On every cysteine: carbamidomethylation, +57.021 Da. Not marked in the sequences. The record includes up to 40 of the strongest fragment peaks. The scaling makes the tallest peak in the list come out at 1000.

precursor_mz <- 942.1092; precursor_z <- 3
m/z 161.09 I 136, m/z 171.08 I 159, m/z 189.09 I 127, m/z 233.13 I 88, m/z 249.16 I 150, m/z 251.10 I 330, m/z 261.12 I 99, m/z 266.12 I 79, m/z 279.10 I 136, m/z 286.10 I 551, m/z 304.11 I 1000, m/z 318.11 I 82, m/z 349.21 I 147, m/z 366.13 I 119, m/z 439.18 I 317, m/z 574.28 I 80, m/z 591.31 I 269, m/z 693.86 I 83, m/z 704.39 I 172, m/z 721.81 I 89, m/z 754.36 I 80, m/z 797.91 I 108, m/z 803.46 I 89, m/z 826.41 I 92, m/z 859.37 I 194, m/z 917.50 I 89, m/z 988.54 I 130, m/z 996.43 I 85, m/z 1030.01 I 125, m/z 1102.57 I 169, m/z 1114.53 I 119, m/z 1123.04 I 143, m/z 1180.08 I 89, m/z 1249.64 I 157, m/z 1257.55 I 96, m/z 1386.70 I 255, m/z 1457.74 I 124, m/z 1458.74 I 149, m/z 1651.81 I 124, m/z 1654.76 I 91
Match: TSDYLGMEYLGHAHFNANVLNQTTK
Confidence: high, 99%
Molecular formula: C124H186N34O40S
Monoisotopic mass: 2823.3286 Da
Precursor mass error: -8.1 ppm
Bonds covered: 15 of 24
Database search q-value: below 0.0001
From protein: NADPH-dependent FMN reductase (Fjoh_1183, A5FKQ7)
Location: 132-156
Measured neutral mass: 2823.306 Da
Identified fragments:
349.21	y3
591.31	y5
704.39	y6
803.46	y7
917.50	y8
988.54	y9
1102.57	y10
1249.64	y11
1386.70	y12
693.86	y12^2
1457.74	y13
797.91	y14^2
1651.81	y15
826.41	y15^2
1123.04	y20^2
189.09	b2
304.11	b3
574.28	y5-NH3
1114.53	y20-NH3^2
171.08	b2-H2O
286.10	b3-H2O
161.09	a2
251.10	internal-DY-CO
266.12	internal-GHA
279.10	internal-DY
318.11	internal-GME
366.13	internal-SDY
1458.74	y13 isotope

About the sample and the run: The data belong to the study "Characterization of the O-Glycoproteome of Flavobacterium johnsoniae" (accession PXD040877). Biological source: Flavobacterium johnsoniae UW101. Proteins were cut into peptides with trypsin. Recorded on Orbitrap Fusion Lumos.